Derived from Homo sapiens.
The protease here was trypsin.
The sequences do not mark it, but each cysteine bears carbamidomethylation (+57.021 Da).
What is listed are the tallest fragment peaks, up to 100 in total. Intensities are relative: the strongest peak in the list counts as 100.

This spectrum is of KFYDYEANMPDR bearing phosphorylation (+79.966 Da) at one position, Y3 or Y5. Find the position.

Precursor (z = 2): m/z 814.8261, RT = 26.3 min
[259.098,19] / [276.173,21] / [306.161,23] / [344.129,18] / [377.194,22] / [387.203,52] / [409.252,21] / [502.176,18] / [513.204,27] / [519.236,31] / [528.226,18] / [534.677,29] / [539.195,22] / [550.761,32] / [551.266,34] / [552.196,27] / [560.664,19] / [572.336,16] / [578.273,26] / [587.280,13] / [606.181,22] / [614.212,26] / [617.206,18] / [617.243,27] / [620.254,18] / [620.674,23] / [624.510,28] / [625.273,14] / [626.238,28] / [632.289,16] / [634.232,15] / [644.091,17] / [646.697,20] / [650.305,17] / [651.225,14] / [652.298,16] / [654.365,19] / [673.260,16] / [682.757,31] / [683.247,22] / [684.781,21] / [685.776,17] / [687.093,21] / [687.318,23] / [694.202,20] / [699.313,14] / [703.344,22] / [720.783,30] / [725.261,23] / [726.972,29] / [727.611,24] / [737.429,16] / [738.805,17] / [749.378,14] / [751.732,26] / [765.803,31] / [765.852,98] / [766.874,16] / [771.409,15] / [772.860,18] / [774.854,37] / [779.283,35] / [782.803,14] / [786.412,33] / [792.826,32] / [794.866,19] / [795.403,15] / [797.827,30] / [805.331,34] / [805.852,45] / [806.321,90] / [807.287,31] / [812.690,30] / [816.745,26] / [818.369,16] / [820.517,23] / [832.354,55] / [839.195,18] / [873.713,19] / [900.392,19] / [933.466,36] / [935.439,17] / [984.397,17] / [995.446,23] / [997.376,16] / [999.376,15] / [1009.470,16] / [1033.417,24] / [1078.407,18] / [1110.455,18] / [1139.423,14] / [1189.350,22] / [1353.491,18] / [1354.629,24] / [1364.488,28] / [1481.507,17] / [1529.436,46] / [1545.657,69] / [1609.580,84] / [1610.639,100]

Supporting ion data: b4 at 634.232, y8 at 995.446 and y9 at 1110.455. Fit: Y3, not Y5. The modification is placed on Y3, which gives KFY(ph)DYEANMPDR.

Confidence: 99%
Peak assignments:
276.173 b2
387.203 y3
502.176 b3-NH3
617.206 b4-NH3
632.289 y5
634.232 b4
765.852 precursor-H3PO4++
779.283 b5-H2O
806.321 precursor-NH3++
995.446 y8
997.376 b7
1110.455 y9
1353.491 y10